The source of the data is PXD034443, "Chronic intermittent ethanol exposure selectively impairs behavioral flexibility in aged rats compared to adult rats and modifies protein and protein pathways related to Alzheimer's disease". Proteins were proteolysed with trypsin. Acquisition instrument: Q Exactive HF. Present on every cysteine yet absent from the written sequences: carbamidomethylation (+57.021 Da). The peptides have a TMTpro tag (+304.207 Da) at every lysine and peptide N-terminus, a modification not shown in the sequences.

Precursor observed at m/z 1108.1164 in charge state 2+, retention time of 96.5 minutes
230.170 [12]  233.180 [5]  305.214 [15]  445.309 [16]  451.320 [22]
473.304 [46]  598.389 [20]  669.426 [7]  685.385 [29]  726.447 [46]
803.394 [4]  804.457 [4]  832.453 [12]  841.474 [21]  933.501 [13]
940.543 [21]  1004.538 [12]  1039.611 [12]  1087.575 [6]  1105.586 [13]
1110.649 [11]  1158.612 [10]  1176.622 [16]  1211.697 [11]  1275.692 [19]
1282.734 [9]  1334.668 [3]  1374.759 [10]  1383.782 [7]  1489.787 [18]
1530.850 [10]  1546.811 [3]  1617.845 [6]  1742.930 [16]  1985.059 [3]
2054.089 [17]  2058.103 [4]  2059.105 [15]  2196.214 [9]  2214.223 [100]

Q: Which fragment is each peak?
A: cleaved tag 305.214 | a2 445.309 | y1 451.320 | b2 473.304 | y2 598.389 | y3 669.426 | b4 685.385 | y4 726.447 | a5 804.457 | b5 832.453 | y5 841.474 | b6 933.501 | y6 940.543 | b7 1004.538 | y7 1039.611 | b8-18 1087.575 | b8 1105.586 | y8 1110.649 | b9-18 1158.612 | b9 1176.622 | y9 1211.697 | b10 1275.692 | y10 1282.734 | b11 1374.759 | y11 1383.782 | b12 1489.787 | y12 1530.850 | b13 1546.811 | b14 1617.845 | y14 1742.930

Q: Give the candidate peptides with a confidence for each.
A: PAPDFTATAVVDGAFK
Conf.: confident
Runners-up: none

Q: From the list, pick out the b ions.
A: b2, b4, b5, b6, b7, b8, b9, b10, b11, b12, b13 and b14.